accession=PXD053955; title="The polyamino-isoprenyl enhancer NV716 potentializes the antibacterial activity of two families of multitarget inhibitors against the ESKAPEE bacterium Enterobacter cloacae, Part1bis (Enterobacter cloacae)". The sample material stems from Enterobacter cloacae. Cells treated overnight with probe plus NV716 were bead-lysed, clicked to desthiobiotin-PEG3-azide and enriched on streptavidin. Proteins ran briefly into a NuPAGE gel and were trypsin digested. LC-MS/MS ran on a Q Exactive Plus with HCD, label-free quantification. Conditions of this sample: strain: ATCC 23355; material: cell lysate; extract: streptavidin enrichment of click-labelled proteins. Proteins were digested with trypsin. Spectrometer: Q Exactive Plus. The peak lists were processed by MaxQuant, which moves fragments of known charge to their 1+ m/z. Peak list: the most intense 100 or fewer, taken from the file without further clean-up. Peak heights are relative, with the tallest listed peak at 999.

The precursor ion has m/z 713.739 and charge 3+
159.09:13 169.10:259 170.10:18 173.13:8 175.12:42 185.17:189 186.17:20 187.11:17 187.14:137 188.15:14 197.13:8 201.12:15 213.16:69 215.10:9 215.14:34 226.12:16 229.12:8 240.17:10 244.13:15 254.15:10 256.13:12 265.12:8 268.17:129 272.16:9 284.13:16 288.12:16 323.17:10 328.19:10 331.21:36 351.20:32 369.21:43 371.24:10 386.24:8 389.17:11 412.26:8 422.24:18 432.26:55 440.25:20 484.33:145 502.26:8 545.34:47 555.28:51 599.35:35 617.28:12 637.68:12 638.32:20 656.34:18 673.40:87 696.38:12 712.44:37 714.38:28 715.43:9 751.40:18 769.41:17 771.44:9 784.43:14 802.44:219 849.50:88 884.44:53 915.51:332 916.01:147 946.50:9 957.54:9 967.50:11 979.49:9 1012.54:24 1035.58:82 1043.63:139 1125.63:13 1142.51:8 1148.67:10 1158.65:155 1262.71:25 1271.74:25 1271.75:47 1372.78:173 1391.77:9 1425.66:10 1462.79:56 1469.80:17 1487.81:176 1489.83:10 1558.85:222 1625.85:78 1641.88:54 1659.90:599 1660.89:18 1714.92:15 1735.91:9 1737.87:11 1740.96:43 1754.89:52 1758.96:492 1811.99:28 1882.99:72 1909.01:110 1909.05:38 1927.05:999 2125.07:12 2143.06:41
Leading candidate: IVPAVTADTLDKIEQLTGVR - secure
Modifications: none | Molecular formula: C94H163N25O31 | Theoretical neutral mass: 2138.1947 Da | Share of listed intensity explained: 71% | Bond coverage: 15 of 19 | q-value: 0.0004 | Protein: Mannitol dehydrogenase family protein (HWQ14_17275, A0A7H8UHV9) | Residues: 225-244 | Species: Enterobacter cloacae | Measured neutral mass: 2138.195 Da
Peak identities: 169.10 = int(PA), 170.10 = int(PA) isotope, 173.13 = int(VT-CO), 175.12 = y1, 185.17 = a2, 186.17 = a2 isotope, 187.14 = int(TL-CO), 188.15 = int(TL-CO) isotope, 197.13 = int(VP), 201.12 = int(VT), 213.16 = b2, 215.14 = int(TL), 229.12 = int(LD), 244.13 = int(DK), 254.15 = int(AVT-H2O), 268.17 = int(VPA), 272.16 = int(AVT), 288.12 = int(TAD), 331.21 = y3, 369.21 = int(PAVT), 389.17 = int(TADT), 432.26 = y4, 440.25 = int(PAVTA), 545.34 = y5, 555.28 = int(PAVTAD), 673.40 = y6, 784.43 = y7-H2O, 802.44 = y7, 1043.63 = y9, 1158.65 = y10, 1271.74 = y11, 1372.78 = y12, 1469.80 = y13-H2O, 1487.81 = y13, 1558.85 = y14, 1641.88 = y15-H2O, 1659.90 = y15, 1660.89 = y15 isotope, 1740.96 = y16-H2O, 1758.96 = y16, 1811.99 = y17-H2O, 1909.05 = y18-H2O, 1927.05 = y18